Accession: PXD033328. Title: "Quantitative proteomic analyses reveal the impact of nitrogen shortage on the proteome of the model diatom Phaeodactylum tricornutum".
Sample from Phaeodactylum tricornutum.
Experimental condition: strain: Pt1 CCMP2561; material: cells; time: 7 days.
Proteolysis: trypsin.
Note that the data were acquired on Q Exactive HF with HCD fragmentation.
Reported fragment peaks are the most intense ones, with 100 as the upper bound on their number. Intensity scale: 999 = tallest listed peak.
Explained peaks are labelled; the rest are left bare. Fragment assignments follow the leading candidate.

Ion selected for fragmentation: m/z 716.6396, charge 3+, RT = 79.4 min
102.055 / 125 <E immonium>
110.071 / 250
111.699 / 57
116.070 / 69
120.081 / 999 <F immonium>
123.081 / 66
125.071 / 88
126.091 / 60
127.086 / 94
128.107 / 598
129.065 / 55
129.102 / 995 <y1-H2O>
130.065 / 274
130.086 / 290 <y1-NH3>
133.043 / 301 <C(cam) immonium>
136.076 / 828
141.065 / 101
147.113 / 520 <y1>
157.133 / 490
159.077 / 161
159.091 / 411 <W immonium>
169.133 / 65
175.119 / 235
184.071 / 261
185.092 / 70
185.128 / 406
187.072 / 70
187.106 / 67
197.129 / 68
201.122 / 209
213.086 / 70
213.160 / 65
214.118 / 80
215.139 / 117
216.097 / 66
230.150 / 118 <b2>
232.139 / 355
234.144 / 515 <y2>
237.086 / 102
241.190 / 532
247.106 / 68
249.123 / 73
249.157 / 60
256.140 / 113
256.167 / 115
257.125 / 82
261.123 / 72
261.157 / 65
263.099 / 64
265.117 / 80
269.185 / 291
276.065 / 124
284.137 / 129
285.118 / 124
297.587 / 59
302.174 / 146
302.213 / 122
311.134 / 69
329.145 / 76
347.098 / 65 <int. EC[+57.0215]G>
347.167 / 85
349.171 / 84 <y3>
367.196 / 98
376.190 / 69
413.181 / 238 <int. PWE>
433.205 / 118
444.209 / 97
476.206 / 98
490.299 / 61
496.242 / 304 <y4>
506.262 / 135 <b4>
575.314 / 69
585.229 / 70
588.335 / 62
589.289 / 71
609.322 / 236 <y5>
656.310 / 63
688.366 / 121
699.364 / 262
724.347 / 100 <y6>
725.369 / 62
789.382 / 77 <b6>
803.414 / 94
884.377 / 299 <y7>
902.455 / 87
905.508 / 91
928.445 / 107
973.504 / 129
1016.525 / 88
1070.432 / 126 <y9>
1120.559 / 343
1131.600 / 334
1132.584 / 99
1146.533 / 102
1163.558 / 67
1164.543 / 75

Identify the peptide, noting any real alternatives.
TKEFPWEC[+57.0215]GEC[+57.0215]DLFDSK - 99%

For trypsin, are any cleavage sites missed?
After K2; 1 in total.

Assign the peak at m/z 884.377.
The identity of the m/z 884.377 peak is y7: the last 7 residues (CDLFDSK), charge 1+.

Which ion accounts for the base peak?
That's F immonium at m/z 120.081, in other words the immonium ion of phenylalanine.

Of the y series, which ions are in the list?
y1, y2, y3, y4, y5, y6, y7 and y9.